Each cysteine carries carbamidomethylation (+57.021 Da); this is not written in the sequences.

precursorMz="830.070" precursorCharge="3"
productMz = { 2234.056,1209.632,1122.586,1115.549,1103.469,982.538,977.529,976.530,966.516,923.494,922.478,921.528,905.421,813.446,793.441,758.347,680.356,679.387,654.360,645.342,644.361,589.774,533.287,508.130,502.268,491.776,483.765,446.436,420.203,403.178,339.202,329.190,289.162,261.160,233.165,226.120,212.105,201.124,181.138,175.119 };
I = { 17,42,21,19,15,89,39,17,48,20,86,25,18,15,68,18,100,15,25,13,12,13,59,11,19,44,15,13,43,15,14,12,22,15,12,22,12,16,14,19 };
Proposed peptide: GETFSHVFGTN(+0.98)TSSLELFLMNR, probability 75% or GETFSHVFGTNTSSLELFLMNR picked at isotope +1, probability 20%
The extra dalton could be deamidation or an isotope peak.
Protein: DNA polymerase alpha catalytic subunit (POLA1, P09884) | Organism: Homo sapiens | Neutral mass: 2487.188 Da
What each peak is, assuming the first: [(175.119, "y(1)"), (289.162, "y(2)"), (420.203, "y(3)"), (533.287, "y(4)"), (680.356, "y(5)"), (793.441, "y(6)"), (922.478, "y(7)"), (1209.632, "y(10)"), (758.347, "b(7)"), (905.421, "b(8)"), (403.178, "y(3)-NH3"), (201.124, "int(SL)"), (233.165, "int(LF-CO)"), (261.160, "int(LF)")]

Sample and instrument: Material from Homo sapiens was analysed. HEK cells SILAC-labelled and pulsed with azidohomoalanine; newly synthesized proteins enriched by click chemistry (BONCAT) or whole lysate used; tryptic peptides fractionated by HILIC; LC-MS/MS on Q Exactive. Sample conditions: material: cultured cells; fraction: HILIC fraction 9. The proteins underwent trypsin digestion. Peptides were fragmented with HCD.